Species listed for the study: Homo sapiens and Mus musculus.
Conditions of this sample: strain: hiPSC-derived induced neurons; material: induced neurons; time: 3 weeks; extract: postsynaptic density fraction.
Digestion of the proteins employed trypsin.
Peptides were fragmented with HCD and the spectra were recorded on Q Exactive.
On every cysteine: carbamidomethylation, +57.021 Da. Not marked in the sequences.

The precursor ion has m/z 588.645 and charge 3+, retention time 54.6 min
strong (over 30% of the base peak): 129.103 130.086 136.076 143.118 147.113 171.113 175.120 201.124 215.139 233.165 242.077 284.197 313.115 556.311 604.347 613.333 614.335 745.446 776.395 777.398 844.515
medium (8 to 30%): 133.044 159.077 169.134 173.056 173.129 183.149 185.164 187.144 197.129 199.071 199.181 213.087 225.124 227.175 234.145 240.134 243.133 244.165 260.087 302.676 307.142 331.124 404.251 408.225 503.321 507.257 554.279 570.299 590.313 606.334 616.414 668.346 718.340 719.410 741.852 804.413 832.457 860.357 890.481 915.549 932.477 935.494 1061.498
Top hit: ETFEKTPVEVPVGGFK
Confidence: very likely, 90%
Modified residues: none; Share of listed intensity explained: 21%; Cleavages seen: 4 of 15; Neutral mass: 1762.913 Da
Labelled peaks:
  129.103 y1-H2O
  130.086 y1-NH3
  147.113 y1
  213.087 b2-H2O
  302.676 y6^2+
  408.225 y4
  556.311 y11-H2O^2+
  604.347 y6
  718.340 b6-H2O
  832.457 y8
  932.477 b8
Likely co-fragmented peptide: DGSAVEIVGLSK, 2+, precursor 587.82. Ions: b2 173.056, y2 234.145, b3 260.087, b4 331.124, y4 404.251, y5 503.321, y7 745.446, y8 844.515, y9 915.549